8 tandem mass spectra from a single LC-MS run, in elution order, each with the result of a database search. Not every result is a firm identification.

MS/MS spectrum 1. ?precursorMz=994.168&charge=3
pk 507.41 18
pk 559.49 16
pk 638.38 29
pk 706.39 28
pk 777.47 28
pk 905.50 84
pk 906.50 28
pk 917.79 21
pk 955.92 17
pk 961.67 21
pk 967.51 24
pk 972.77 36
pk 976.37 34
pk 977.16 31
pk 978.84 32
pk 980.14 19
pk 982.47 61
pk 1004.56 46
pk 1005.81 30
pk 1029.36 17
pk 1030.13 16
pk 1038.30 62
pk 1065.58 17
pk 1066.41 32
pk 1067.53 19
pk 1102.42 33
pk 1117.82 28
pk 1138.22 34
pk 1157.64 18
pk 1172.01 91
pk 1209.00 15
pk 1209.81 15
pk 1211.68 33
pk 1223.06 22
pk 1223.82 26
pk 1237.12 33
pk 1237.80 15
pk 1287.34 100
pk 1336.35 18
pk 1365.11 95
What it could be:
- NHGVVMPDANKENTLNQLVGAAFGAAGQR at M+1 (confidence 0.65)
- NHGVVMPDAN(+0.98)KENTLNQLVGAAFGAAGQR (confidence 0.10)
- NHGVVMPDANKEN(+0.98)TLNQLVGAAFGAAGQR (confidence 0.05)
Assigned peaks under the best match:
pk 507.41 18 (b5)
pk 559.49 16 (y6 or y12 2+)
pk 638.38 29 (b6)
pk 706.39 28 (y7)
pk 777.47 28 (y8)
pk 905.50 84 (y10)
pk 906.50 28 (y10 13C)
pk 917.79 21 (unknown)
pk 955.92 17 (y28 3+)
pk 961.67 21 (unknown)
pk 967.51 24 (unknown)
pk 972.77 36 (unknown)
pk 976.37 34 (unknown)
pk 977.16 31 (unknown)
pk 978.84 32 (unknown)
pk 980.14 19 (unknown)
pk 982.47 61 (unknown)
pk 1004.56 46 (y11)
pk 1005.81 30 (unknown)
pk 1029.36 17 (unknown)
pk 1030.13 16 (unknown)
pk 1038.30 62 (b19 2+)
pk 1065.58 17 (y21 2+)
pk 1066.41 32 (b20 2+)
pk 1067.53 19 (unknown)
pk 1102.42 33 (b21 2+)
pk 1117.82 28 (y12)
pk 1138.22 34 (unknown)
pk 1157.64 18 (unknown)
pk 1172.01 91 (y23 2+)
pk 1209.00 15 (unknown)
pk 1209.81 15 (unknown)
pk 1211.68 33 (unknown)
pk 1223.06 22 (unknown)
pk 1223.82 26 (unknown)
pk 1237.12 33 (y24 2+)
pk 1237.80 15 (unknown)
pk 1287.34 100 (unknown)
pk 1336.35 18 (y26 2+)
pk 1365.11 95 (y27 2+)

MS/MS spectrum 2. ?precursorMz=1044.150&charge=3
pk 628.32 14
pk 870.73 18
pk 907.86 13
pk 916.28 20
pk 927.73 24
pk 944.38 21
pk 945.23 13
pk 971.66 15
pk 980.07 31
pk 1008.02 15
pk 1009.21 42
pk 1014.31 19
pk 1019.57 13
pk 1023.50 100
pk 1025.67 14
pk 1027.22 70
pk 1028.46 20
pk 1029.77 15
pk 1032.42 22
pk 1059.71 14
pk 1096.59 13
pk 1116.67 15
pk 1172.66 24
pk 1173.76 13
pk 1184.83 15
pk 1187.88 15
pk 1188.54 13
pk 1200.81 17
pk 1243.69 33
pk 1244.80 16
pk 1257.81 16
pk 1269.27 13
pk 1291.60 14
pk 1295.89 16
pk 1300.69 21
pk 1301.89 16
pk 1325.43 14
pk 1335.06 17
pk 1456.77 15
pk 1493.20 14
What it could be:
- MKEEEVEALLAGQEDSNGC(+57.02)INYE(+57.02)AFVK (confidence 0.05)
- MKEEEVEALLAGQE(+57.02)DSNGC(+57.02)INYEAFVK (confidence 0.05)
- MKEEEVEALLAGQED(+57.02)SNGC(+57.02)INYEAFVK (confidence 0.05)
- (+57.02)-MKEEEVEALLAGQEDSNGC(+57.02)INYEAFVK (confidence 0.05)
Assigned peaks under the best match:
pk 628.32 14 (unknown)
pk 870.73 18 (unknown)
pk 907.86 13 (unknown)
pk 916.28 20 (y15 2+)
pk 927.73 24 (y7)
pk 944.38 21 (y16 2+)
pk 945.23 13 (unknown)
pk 971.66 15 (unknown)
pk 980.07 31 (y17 2+)
pk 1008.02 15 (unknown)
pk 1009.21 42 (unknown)
pk 1014.31 19 (unknown)
pk 1019.57 13 (unknown)
pk 1023.50 100 (unknown)
pk 1025.67 14 (unknown)
pk 1027.22 70 (unknown)
pk 1028.46 20 (unknown)
pk 1029.77 15 (unknown)
pk 1032.42 22 (unknown)
pk 1059.71 14 (b9)
pk 1096.59 13 (unknown)
pk 1116.67 15 (unknown)
pk 1172.66 24 (b10)
pk 1173.76 13 (b10 13C)
pk 1184.83 15 (unknown)
pk 1187.88 15 (unknown)
pk 1188.54 13 (unknown)
pk 1200.81 17 (y9)
pk 1243.69 33 (b11)
pk 1244.80 16 (b11 13C)
pk 1257.81 16 (y10)
pk 1269.27 13 (unknown)
pk 1291.60 14 (unknown)
pk 1295.89 16 (unknown)
pk 1300.69 21 (b12)
pk 1301.89 16 (unknown)
pk 1325.43 14 (b23-H2O 2+)
pk 1335.06 17 (unknown)
pk 1456.77 15 (unknown)
pk 1493.20 14 (unknown)

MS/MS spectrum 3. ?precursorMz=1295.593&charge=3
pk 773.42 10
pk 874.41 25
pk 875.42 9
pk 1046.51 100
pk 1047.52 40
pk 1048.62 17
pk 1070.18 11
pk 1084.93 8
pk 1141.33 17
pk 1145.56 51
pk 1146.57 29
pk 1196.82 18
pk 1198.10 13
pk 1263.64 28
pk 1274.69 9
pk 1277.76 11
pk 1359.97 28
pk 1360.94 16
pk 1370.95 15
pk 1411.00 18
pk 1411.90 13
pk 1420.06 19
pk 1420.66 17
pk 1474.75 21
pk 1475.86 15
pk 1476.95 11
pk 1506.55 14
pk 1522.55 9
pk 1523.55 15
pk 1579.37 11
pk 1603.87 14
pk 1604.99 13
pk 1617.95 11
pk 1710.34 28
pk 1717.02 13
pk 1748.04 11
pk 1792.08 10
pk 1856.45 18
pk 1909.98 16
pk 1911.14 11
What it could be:
- TPEELSAIKQVYEEEYGSN(+0.98)LEDDVVGDTSGYYQR (confidence 0.70)
- TPEELSAIKQ(+0.98)VYEEEYGSNLEDDVVGDTSGYYQR (confidence 0.10)
Assigned peaks under the best match:
pk 773.42 10 (y6)
pk 874.41 25 (y7)
pk 875.42 9 (y7 13C)
pk 1046.51 100 (y9)
pk 1047.52 40 (y9 13C)
pk 1048.62 17 (unknown)
pk 1070.18 11 (y19 2+)
pk 1084.93 8 (b19 2+)
pk 1141.33 17 (unknown)
pk 1145.56 51 (y10)
pk 1146.57 29 (y10 13C)
pk 1196.82 18 (b11)
pk 1198.10 13 (unknown)
pk 1263.64 28 (y22 2+ or b22 2+)
pk 1274.69 9 (unknown)
pk 1277.76 11 (unknown)
pk 1359.97 28 (b12 or y12)
pk 1360.94 16 (unknown)
pk 1370.95 15 (b24 2+)
pk 1411.00 18 (unknown)
pk 1411.90 13 (unknown)
pk 1420.06 19 (b25 2+)
pk 1420.66 17 (unknown)
pk 1474.75 21 (y13)
pk 1475.86 15 (y13 13C)
pk 1476.95 11 (unknown)
pk 1506.55 14 (b27 2+)
pk 1522.55 9 (unknown)
pk 1523.55 15 (unknown)
pk 1579.37 11 (y27 2+)
pk 1603.87 14 (y14)
pk 1604.99 13 (y14 13C)
pk 1617.95 11 (b14)
pk 1710.34 28 (b31 2+)
pk 1717.02 13 (y15)
pk 1748.04 11 (unknown)
pk 1792.08 10 (b32 2+)
pk 1856.45 18 (unknown)
pk 1909.98 16 (b16)
pk 1911.14 11 (b16 13C)

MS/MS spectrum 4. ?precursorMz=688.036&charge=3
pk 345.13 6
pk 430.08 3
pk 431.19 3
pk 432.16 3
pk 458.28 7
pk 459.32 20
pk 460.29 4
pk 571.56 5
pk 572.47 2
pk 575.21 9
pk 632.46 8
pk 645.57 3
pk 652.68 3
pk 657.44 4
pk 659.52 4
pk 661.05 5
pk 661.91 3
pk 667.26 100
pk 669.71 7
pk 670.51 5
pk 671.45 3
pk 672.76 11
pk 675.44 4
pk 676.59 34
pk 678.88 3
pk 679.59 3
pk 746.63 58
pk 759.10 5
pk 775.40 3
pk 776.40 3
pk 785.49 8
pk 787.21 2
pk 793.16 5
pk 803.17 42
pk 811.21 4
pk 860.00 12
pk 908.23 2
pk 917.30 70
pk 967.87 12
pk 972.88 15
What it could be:
- (+57.02)-ATDLLLDDSLVSLFGNRR (confidence 0.35)
Assigned peaks:
pk 345.13 6 (b3)
pk 430.08 3 (unknown)
pk 431.19 3 (unknown)
pk 432.16 3 (unknown)
pk 458.28 7 (b4)
pk 459.32 20 (unknown)
pk 460.29 4 (unknown)
pk 571.56 5 (unknown)
pk 572.47 2 (unknown)
pk 575.21 9 (y10 2+)
pk 632.46 8 (unknown)
pk 645.57 3 (unknown)
pk 652.68 3 (unknown)
pk 657.44 4 (unknown)
pk 659.52 4 (unknown)
pk 661.05 5 (unknown)
pk 661.91 3 (unknown)
pk 667.26 100 (unknown)
pk 669.71 7 (unknown)
pk 670.51 5 (unknown)
pk 671.45 3 (unknown)
pk 672.76 11 (unknown)
pk 675.44 4 (unknown)
pk 676.59 34 (unknown)
pk 678.88 3 (unknown)
pk 679.59 3 (unknown)
pk 746.63 58 (y13 2+)
pk 759.10 5 (unknown)
pk 775.40 3 (unknown)
pk 776.40 3 (unknown)
pk 785.49 8 (unknown)
pk 787.21 2 (unknown)
pk 793.16 5 (unknown)
pk 803.17 42 (y14 2+)
pk 811.21 4 (unknown)
pk 860.00 12 (unknown)
pk 908.23 2 (unknown)
pk 917.30 70 (y16 2+)
pk 967.87 12 (y17 2+)
pk 972.88 15 (unknown)

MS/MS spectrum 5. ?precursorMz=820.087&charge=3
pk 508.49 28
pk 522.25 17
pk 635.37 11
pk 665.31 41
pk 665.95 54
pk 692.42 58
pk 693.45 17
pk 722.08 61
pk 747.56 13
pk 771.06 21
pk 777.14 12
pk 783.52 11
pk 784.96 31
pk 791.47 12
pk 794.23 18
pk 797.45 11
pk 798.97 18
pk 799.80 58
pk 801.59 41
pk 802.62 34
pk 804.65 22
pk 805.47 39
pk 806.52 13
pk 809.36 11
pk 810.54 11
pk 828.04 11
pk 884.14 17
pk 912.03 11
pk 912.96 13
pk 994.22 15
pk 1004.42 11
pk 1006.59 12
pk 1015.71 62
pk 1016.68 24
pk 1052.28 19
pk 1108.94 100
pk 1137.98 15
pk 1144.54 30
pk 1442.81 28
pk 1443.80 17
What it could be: unidentified

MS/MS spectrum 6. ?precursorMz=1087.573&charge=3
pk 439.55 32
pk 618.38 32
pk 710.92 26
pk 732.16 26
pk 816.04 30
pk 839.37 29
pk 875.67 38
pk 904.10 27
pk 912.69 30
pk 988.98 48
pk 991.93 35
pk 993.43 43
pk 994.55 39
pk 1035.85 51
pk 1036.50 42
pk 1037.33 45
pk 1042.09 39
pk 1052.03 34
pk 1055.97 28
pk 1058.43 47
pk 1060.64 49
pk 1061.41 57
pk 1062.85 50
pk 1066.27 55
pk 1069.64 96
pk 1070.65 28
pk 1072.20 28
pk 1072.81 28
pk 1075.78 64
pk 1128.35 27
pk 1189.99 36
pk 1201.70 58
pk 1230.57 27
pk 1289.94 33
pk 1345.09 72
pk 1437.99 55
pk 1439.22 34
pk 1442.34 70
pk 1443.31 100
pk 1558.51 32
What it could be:
- LRNPPVNSLSLEC(+57.02)LTEFTISLEKLENDK at M+1 (confidence 0.90)
Molecular formula: C142H235N37O48S | Calculated monoisotopic mass: 3258.6806 Da | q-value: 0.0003 | Order taken from the database: L1-E16, T18-I19, S20-L21, E22-K23, L24-K28
Assigned peaks:
pk 439.55 32 (unknown)
pk 618.38 32 (y5)
pk 710.92 26 (unknown)
pk 732.16 26 (b13-H2O 2+)
pk 816.04 30 (unknown)
pk 839.37 29 (b15-H2O 2+)
pk 875.67 38 (y7)
pk 904.10 27 (unknown)
pk 912.69 30 (b16 2+)
pk 988.98 48 (unknown)
pk 991.93 35 (unknown)
pk 993.43 43 (unknown)
pk 994.55 39 (unknown)
pk 1035.85 51 (unknown)
pk 1036.50 42 (unknown)
pk 1037.33 45 (unknown)
pk 1042.09 39 (unknown)
pk 1052.03 34 (unknown)
pk 1055.97 28 (unknown)
pk 1058.43 47 (unknown)
pk 1060.64 49 (unknown)
pk 1061.41 57 (unknown)
pk 1062.85 50 (unknown)
pk 1066.27 55 (unknown)
pk 1069.64 96 (unknown)
pk 1070.65 28 (unknown)
pk 1072.20 28 (unknown)
pk 1072.81 28 (unknown)
pk 1075.78 64 (y9)
pk 1128.35 27 (unknown)
pk 1189.99 36 (unknown)
pk 1201.70 58 (unknown)
pk 1230.57 27 (unknown)
pk 1289.94 33 (y11)
pk 1345.09 72 (unknown)
pk 1437.99 55 (unknown)
pk 1439.22 34 (unknown)
pk 1442.34 70 (unknown)
pk 1443.31 100 (unknown)
pk 1558.51 32 (unknown)

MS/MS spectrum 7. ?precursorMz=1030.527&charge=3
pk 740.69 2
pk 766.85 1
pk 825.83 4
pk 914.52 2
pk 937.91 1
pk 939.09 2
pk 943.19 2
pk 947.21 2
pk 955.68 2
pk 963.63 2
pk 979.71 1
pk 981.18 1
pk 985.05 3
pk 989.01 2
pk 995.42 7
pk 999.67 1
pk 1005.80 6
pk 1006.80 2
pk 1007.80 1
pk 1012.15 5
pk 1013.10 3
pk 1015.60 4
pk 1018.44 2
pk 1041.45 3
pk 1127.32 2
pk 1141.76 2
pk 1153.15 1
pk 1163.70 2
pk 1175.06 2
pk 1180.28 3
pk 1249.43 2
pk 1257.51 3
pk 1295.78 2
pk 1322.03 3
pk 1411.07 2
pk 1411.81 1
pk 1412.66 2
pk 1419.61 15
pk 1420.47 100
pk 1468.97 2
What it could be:
- HIPDEIFLLTAEQIAQEVSEQHLSQGR at M+1 (confidence 0.55)
Assigned peaks:
pk 740.69 2 (unknown)
pk 766.85 1 (unknown)
pk 825.83 4 (y7)
pk 914.52 2 (unknown)
pk 937.91 1 (unknown)
pk 939.09 2 (unknown)
pk 943.19 2 (unknown)
pk 947.21 2 (unknown)
pk 955.68 2 (unknown)
pk 963.63 2 (unknown)
pk 979.71 1 (unknown)
pk 981.18 1 (unknown)
pk 985.05 3 (unknown)
pk 989.01 2 (unknown)
pk 995.42 7 (unknown)
pk 999.67 1 (unknown)
pk 1005.80 6 (unknown)
pk 1006.80 2 (unknown)
pk 1007.80 1 (unknown)
pk 1012.15 5 (unknown)
pk 1013.10 3 (unknown)
pk 1015.60 4 (unknown)
pk 1018.44 2 (unknown)
pk 1041.45 3 (unknown)
pk 1127.32 2 (unknown)
pk 1141.76 2 (unknown)
pk 1153.15 1 (unknown)
pk 1163.70 2 (unknown)
pk 1175.06 2 (unknown)
pk 1180.28 3 (unknown)
pk 1249.43 2 (y22 2+)
pk 1257.51 3 (unknown)
pk 1295.78 2 (unknown)
pk 1322.03 3 (b23 2+)
pk 1411.07 2 (y25-H2O 2+)
pk 1411.81 1 (unknown)
pk 1412.66 2 (unknown)
pk 1419.61 15 (y25 2+)
pk 1420.47 100 (unknown)
pk 1468.97 2 (unknown)

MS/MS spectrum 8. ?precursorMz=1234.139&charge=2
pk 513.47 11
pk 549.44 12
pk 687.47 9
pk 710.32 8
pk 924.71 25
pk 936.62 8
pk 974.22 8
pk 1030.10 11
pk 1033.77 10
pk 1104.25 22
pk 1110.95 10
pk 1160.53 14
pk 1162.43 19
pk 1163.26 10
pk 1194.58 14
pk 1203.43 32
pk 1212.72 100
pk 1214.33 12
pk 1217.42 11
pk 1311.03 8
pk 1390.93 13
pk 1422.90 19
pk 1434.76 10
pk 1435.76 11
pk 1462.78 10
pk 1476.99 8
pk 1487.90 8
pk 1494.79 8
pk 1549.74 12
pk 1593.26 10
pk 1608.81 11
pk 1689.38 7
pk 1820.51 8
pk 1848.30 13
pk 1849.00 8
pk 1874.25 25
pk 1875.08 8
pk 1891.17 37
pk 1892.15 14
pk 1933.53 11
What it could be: unknown

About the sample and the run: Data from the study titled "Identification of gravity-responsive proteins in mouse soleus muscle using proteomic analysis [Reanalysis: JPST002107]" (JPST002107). organism=Mus musculus. Proteomic study of mouse soleus muscle under altered gravity (spaceflight, hypergravity and hindlimb unloading) to find gravity-responsive proteins linked to muscle and bone loss. Muscles from male C57BL/6J mice were analysed against matched controls, and soluble and insoluble protein fractions appear to have been measured separately. Enzyme: trypsin. Fragmentation by CID; spectra measured on LTQ Orbitrap Elite. The fragment scans are low resolution (about ±0.5 m/z).